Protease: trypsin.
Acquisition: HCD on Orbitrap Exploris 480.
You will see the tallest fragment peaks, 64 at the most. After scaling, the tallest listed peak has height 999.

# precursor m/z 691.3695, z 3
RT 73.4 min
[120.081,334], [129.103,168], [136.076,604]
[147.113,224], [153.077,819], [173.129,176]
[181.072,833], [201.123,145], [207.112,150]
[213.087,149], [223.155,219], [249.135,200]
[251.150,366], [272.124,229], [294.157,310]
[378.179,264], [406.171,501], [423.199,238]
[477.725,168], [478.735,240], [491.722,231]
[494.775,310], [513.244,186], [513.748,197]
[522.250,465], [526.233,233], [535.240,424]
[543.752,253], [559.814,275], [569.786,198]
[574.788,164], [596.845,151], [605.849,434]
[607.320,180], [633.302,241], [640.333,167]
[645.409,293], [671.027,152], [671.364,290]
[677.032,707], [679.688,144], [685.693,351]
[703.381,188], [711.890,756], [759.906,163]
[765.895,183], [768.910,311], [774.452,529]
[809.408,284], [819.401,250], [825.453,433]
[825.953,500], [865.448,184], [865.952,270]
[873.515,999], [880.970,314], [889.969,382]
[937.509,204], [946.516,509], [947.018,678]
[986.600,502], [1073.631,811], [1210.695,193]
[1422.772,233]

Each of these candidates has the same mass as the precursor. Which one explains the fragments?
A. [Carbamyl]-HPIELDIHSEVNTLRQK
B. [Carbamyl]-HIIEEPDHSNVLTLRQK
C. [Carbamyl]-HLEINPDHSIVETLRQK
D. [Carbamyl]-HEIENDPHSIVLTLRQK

The answer is C. Matched b and y ions per candidate: 4 for A, 7 for B, 18 for C and 6 for D.

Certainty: 85%
Interpreted peaks: y1-18 = 129.103, y1 = 147.113, a1 = 153.077, int(SI-28) = 173.129, b1 = 181.072, int(SI) = 201.123, int(PD) = 213.087, b2 = 294.157, b3 = 423.199, b8-17(2+) = 491.722, b9-17(2+) = 535.240, b9(2+) = 543.752, y10-18(2+) = 596.845, y10(2+) = 605.849, b5-17 = 633.302, y5 = 645.409, prec-17(3+) = 685.693, y12-17(2+) = 703.381, y12(2+) = 711.890, y13-18(2+) = 759.906, y13(2+) = 768.910, y6 = 774.452, y14(2+) = 825.453, y14(2+)+i = 825.953, y7 = 873.515, y15-18(2+) = 880.970, y15(2+) = 889.969, y16-18(2+) = 937.509, y16(2+) = 946.516, y16(2+)+i = 947.018, y8 = 986.600, y9 = 1073.631, y10 = 1210.695, y12 = 1422.772